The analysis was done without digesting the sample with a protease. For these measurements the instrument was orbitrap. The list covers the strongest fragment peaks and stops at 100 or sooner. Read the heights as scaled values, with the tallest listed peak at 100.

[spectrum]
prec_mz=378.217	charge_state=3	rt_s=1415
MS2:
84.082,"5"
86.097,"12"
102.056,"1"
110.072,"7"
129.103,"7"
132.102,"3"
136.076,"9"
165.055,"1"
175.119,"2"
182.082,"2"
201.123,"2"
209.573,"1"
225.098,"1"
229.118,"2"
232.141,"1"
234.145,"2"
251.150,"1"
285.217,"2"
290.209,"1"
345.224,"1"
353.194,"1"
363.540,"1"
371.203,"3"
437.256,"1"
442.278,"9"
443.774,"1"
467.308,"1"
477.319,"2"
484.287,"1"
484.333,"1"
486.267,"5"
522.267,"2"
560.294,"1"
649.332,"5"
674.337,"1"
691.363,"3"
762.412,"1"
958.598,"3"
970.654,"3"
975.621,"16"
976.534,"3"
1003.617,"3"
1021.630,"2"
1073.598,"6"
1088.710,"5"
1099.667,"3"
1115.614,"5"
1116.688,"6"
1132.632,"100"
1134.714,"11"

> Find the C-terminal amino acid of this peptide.
R, that is, arginine.

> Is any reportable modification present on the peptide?
No, none.

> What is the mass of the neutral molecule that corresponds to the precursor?
M = (m/z − 1.00728) × 3 = 1131.629 Da.

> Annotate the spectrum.
1132.632 (parent) | 86.097 (immonium L/I) | 136.076 (immonium Y) | 442.278 (y_4) | 691.363 (b_5) | 976.534 (y_8) | 175.119 (y_1) | 285.217 (a_2) | 232.141 (y_2) | 674.337 (b_5-NH3) | 345.224 (y_3) | 560.294 (b_4-NH3)

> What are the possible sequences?
RRYTNPIGR
Posterior probability: 99%

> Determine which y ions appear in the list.
y1, y2, y3, y4 and y8.

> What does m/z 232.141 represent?
You are looking at y_2 at m/z 232.141, which corresponds to the last 2 residues (GR), charge 1+.